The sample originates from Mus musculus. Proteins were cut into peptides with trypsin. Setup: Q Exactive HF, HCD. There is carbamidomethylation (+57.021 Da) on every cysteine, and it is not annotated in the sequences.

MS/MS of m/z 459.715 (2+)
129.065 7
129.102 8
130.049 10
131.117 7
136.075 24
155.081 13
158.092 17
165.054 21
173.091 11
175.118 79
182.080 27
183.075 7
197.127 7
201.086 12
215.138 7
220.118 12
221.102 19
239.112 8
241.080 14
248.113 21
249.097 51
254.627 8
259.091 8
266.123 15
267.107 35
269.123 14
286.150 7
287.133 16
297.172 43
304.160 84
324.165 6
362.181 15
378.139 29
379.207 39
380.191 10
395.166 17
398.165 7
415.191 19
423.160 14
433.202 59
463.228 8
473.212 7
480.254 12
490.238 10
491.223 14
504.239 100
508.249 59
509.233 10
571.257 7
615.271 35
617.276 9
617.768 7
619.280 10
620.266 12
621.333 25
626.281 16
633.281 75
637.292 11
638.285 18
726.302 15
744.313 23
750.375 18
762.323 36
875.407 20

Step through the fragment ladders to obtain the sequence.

The precursor's neutral mass is 917.415 Da, given m/z 459.715 and charge 2+.

y ladder as read from the C-terminus, with water plus a proton (19.018) as the base:
y1 175.118: +156.100 = R
y2 304.160: +129.042 = E
y3 433.202: +129.042 = E
y4 504.239: +71.037 = A
y5 633.281: +129.042 = E
Delta (MH+ - last y): 285.14 = a gap that could be E + R, or V + W

Series: b; read from: N-terminus; start: a proton (1.007):
b2 286.150: +285.143 = a gap that could be E + R, or V + W
b3 415.191: +129.041 = E
b5 615.271: +200.080 = a gap that could be A + E
b6 744.313: +129.042 = E
End of the b ladder to MH+ - H2O: 156.10 = R

The steps fix <285.143>EAEER, where a mass stands for residues that they leave open.

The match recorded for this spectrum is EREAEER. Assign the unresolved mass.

- ER: calculated 285.144, observed 285.143
The whole peptide comes to 917.420 Da, against 917.415 measured.

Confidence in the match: 99%
Fragment assignments:
m/z 504.239: y4
m/z 304.160: y2
m/z 175.118: y1
m/z 633.281: y5
m/z 433.202: y3
m/z 615.271: b5
m/z 744.313: b6
m/z 415.191: b3
m/z 158.092: y1-NH3
m/z 287.133: y2-NH3
m/z 726.302: b6-H2O
m/z 269.123: b2-NH3
m/z 398.165: b3-NH3
m/z 286.150: b2